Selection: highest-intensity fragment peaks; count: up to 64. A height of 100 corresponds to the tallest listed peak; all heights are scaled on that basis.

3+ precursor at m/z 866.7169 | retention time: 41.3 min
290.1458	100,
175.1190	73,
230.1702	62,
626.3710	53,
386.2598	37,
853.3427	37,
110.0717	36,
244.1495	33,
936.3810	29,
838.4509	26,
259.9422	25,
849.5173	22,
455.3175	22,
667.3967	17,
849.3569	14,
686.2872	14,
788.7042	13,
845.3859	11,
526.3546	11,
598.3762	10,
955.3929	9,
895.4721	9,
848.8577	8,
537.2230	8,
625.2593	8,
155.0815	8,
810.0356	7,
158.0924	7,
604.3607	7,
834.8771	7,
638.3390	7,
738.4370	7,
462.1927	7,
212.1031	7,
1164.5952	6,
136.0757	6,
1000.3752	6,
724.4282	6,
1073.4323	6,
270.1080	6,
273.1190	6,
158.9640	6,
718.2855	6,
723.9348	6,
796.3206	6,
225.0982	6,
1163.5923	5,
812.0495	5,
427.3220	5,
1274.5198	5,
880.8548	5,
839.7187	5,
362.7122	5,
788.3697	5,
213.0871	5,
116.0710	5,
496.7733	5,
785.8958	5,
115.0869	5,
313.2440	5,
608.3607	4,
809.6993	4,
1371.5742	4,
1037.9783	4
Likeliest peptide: (+229.16)-APK(+100.02)PDGPGGGPGGSHM(+15.99)GGNYGDDR, fairly confident, 85% or something else, doubtful, 15%
Molecular formula: C104[13C]4H161N32[15N]O40S | Monoisotopic mass: 2597.1404 Da | Backbone bonds with an ion: 11 of 23 | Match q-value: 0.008 | Neutral mass: 2597.129 Da | Order not fixed by the main ion series: A1-K3, P4-D5, P7-G10, P11-H15, G18-N19, G21-D22
Explained peaks: y1+ = 175.1190; y2+ = 290.1458; y4+ = 462.1927; y5+ = 625.2593; y7+ = 796.3206; y8+ = 853.3427; y9+ = 1000.3752; y14++ = 718.2855; y19++ = 880.8548; b3+ = 626.3710; b5+ = 838.4509; b6+ = 895.4721; b10+ = 1163.5923; y1-NH3+ = 158.0924; y2-NH3+ = 273.1190; y9-CH4SO+ = 936.3810; y10-CH4SO+ = 1073.4323; y13-CH4SO+ = 1274.5198; y14-CH4SO+ = 1371.5742; y14-CH4SO++ = 686.2872; y19-CH4SO++ = 848.8577; b3-H2O+ = 608.3607; a3+ = 598.3762; parent-CH4SO+++ = 845.3859; internal GP = 155.0815; internal GPG = 212.1031; internal PD = 213.0871; internal SH = 225.0982; internal PDG = 270.1080; immonium H = 110.0717; immonium Y = 136.0757; tag ion = 230.1702; y19-CH4SO++ iso1 = 849.3569; b10+ iso1 = 1164.5952

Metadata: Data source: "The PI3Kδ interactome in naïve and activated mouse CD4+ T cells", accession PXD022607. The specimen is from Mus musculus. Sample conditions: material: CD4+ T cell blasts; extract: streptavidin affinity purification; mixed: p110δ-AviTag vs control pull-down, unstimulated vs TCR-stimulated. For digestion, trypsin was used. MS/MS on Q Exactive Plus, fragmentation by HCD.